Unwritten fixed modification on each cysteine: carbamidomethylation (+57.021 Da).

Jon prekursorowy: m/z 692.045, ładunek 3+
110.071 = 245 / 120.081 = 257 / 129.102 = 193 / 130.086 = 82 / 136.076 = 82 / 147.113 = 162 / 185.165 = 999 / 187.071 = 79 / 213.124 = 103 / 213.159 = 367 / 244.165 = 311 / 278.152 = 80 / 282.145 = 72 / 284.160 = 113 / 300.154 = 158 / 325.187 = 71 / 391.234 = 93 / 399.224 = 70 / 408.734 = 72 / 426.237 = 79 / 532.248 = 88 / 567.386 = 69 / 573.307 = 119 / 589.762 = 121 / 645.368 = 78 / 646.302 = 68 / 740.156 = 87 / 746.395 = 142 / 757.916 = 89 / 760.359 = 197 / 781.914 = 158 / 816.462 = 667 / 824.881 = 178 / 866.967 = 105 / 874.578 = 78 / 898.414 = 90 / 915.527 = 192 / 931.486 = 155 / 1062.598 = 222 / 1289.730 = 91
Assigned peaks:
  147.113 y1
  244.165 y2
  391.234 y3
  816.462 y7
  408.734 y7^2+
  915.527 y8
  1062.598 y9
  1289.730 y12
  645.368 y12^2+
  746.395 y14^2+
  781.914 y15^2+
  866.967 y17^2+
  931.486 y18^2+
  213.159 b2
  399.224 b4
  129.102 y1-H2O
  130.086 y1-NH3
  185.165 a2
  187.071 int EG
  282.145 int IEG-H2O
  300.154 int IEG
  426.237 int PAKE
  573.307 int PAKEF
  120.081 F immonium
Top hit: VIEGLASDGGLFVPAKEFPK [0.99]
Modified residues: none | Intensity explained: 74% | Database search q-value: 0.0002 | Protein: Threonine synthase-like 1 (THNSL1, Q8IYQ7) | Location: 255-274 | Cleavage: one end was not made by the enzyme | Stretches of unproven order: V1-I2, S7-D8, G9-L11, P14-E17

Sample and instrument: Source species: Homo sapiens. The sample: material: brain; extract: sarkosyl-insoluble fraction; method: label-free LC-MS/MS, Q Exactive Plus. The sample was digested using trypsin. How were the ions fragmented? By HCD.